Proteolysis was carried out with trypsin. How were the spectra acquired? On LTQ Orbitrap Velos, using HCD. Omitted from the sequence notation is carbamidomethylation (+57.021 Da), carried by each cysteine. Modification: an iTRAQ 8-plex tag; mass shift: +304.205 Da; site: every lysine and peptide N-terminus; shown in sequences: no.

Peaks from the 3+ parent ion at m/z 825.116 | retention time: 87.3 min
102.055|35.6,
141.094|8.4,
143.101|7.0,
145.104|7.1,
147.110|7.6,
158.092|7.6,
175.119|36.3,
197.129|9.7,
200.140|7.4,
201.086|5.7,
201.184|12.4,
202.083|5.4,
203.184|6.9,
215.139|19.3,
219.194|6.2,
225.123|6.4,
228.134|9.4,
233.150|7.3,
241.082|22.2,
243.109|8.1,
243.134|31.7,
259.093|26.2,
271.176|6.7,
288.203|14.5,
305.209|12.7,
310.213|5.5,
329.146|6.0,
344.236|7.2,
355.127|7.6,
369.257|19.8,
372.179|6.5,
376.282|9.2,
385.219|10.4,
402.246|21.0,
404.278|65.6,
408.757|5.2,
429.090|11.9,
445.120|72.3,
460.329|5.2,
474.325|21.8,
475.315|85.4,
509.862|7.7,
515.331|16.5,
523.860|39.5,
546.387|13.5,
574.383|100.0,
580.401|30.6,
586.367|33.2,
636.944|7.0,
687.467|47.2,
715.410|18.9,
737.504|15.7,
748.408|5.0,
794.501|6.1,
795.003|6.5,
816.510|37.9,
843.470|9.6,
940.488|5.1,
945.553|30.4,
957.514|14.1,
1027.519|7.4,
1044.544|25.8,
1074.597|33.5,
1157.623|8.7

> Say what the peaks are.
- y1+ +R, 175.119
- y2+ +L, 288.203
- y3+ +N, 402.246
- y4+ +L, 515.331
- y5+ +A, 586.367
- y6+ +E, 715.410
- y7+ +Q, 843.470
- y8+ +N, 957.514
- y9+ +S, 1044.544
- y10+ +L, 1157.623
- b1+ +V, 404.278
- b2+ +A, 475.315
- b3+ +V, 574.383
- b4+ +L, 687.467
- b5+ +E, 816.510
- b6+ +E, 945.553
- b7+ +E, 1074.597
- y1-NH3+, 158.092
- y2-NH3+, 271.176
- y3-NH3+, 385.219
- y8-NH3+, 940.488
- y9-NH3+, 1027.519
- a1+, 376.282
- a3+, 546.387
- int(LN-CO), 200.140
- int(EA), 201.086
- int(SN), 202.083
- int(LE-CO), 215.139
- int(LE-H2O), 225.123
- int(LN), 228.134
- int(EE-H2O), 241.082
- int(NQ), 243.109
- int(LE), 243.134
- int(EE), 259.093
- int(QEA), 329.146
- int(LEE), 372.179
- imm. E, 102.055
- cleaved tag, 305.209

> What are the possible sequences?
VAVLEEELELSNQEALNLR
Probability: 99%

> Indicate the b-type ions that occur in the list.
b1, b2, b3, b4, b5, b6 and b7.

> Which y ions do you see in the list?
y1, y2, y3, y4, y5, y6, y7, y8, y9 and y10.

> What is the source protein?
Liprin-alpha-3 (Ppfia3, Q91Z79, Rattus norvegicus), residues 181 to 199 (not unique: other genes encoding it, 1).